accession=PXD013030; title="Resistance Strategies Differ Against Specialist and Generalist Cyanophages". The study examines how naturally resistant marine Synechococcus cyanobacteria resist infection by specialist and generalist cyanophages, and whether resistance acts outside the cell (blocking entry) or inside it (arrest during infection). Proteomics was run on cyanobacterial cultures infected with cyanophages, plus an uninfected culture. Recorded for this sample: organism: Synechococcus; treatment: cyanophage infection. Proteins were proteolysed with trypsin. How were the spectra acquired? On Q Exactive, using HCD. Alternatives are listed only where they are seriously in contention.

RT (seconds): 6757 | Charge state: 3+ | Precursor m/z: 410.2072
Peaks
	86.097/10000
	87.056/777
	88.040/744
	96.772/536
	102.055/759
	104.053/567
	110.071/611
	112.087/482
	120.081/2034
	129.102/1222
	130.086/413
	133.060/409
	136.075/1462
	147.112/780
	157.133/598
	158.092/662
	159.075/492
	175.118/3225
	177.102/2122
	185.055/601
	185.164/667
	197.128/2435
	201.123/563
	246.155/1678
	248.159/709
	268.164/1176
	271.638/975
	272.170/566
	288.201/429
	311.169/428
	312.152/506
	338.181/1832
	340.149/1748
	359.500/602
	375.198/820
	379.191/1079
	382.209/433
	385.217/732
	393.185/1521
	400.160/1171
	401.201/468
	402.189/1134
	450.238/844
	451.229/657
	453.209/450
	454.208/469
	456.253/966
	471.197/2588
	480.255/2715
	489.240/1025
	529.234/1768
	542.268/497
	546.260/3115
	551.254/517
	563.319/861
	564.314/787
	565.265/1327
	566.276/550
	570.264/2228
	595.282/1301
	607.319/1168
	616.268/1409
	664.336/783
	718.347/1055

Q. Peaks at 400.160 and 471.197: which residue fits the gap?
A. Gap of 71.037 observed, consistent with residue mass 71.037 for alanine (A).

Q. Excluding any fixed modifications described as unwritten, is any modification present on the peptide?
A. None.

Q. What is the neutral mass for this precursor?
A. The expression (m/z − 1.00728) × 3 evaluates to 1227.600 Da.

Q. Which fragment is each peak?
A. 86.097 (imm(L/I)), 175.118 (y1), 546.260 (y5), 471.197 (b4), 570.264 (b5), 120.081 (imm(F)), 529.234 (y5-NH3), 246.155 (y2), 400.160 (b3), 489.240 (y4), 375.198 (y3), 87.056 (imm(N)), 102.055 (imm(E)), 88.040 (a1), 158.092 (y1-NH3), 110.071 (imm(H)), 542.268 (a5), 112.087 (imm(R-NH3))

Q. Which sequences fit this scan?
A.
1. DFHAVIGNEAR [99%]

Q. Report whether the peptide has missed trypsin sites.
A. Zero.